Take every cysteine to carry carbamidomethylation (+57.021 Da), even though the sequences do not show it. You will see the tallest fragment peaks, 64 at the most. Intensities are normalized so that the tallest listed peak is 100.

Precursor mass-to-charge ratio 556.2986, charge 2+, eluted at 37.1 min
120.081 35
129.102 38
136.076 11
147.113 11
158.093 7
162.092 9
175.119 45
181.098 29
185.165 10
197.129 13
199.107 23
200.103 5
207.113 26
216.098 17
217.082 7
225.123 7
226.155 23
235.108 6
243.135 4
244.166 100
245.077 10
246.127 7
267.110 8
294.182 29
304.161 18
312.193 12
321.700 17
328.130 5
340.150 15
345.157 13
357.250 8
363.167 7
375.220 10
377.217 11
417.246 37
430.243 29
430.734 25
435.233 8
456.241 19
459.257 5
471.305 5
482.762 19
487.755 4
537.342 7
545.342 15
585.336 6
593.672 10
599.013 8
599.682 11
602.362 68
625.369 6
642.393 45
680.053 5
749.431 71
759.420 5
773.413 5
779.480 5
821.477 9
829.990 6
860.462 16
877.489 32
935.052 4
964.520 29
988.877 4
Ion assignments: y1 (175.12), y2 (304.16), y3 (417.25), y4 (545.34), y5 (602.36), y6 (749.43), y6++ (375.22), y7 (877.49), y8 (964.52), y8++ (482.76), b2 (235.11), b3 (363.17), y1-NH3 (158.09), y5-NH3 (585.34), y7-NH3 (860.46), y7-H2O++ (430.24), y7-NH3++ (430.73), b3-H2O (345.16), a2 (207.11), SQ internal (216.10), LE-H2O internal (225.12), LE internal (243.14), immonium F (120.08)
Proposed sequence: FSQFGKLER
Conf.: very high, 99%
PTMs: none; Explained intensity: 49%; Protein match: Heterogeneous nuclear ribonucleoprotein Q (SYNCRIP, O60506); Organism: Homo sapiens; Precursor neutral mass: 1110.583 Da; Order not shown by the fragments: none

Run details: The sample analysed here came from Homo sapiens. Sample details: clinical group: histologically normal; time: fetal; material: ovary; extract: basic reversed-phase peptide fractionation; method: basic reversed-phase fractionation, LTQ Orbitrap Elite; fraction: 20. The fragments were produced by HCD.